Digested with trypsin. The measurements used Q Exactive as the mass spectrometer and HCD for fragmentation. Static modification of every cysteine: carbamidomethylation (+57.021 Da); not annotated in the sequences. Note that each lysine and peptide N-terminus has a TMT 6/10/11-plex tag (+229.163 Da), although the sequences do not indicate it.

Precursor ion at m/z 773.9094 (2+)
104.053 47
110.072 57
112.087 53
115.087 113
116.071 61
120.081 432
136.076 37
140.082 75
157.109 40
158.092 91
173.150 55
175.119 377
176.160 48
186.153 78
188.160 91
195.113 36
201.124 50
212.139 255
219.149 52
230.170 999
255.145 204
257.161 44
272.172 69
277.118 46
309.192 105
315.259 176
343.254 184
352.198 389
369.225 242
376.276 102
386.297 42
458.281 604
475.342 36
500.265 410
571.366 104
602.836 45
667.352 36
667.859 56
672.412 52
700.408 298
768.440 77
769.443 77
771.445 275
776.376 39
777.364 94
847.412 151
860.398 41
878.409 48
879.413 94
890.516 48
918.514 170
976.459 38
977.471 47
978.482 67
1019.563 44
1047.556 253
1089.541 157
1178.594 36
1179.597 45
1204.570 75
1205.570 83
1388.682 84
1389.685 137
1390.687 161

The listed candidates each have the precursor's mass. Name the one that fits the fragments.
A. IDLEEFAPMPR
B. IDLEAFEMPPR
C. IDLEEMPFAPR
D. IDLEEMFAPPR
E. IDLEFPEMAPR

B
Ion matches (b and y): 12 for A, 17 for B, 10 for C, 12 for D and 10 for E.

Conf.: 99%
Marked peaks: tag ion 230.170; b2 458.281; imm(F) 120.081; y4 500.265; y3-NH3 352.198; y1 175.119; b4 700.408; b5 771.445; b7 1047.556; y3 369.225; y2-NH3 255.145; b1 343.254; a1 315.259; b6 918.514; y9 1089.541; y7 847.412; b3 571.366; y1-NH3 158.092; y10+i 1205.570; y10 1204.570; y2 272.172; imm(R-NH3) 112.087; a4 672.412; a6 890.516; imm(M) 104.053; y8+i 977.471; FE internal 277.118; b8+i 1179.597; a7 1019.563; y1-H2O 157.109; y6 776.376; y8 976.459; PP internal 195.113; b8 1178.594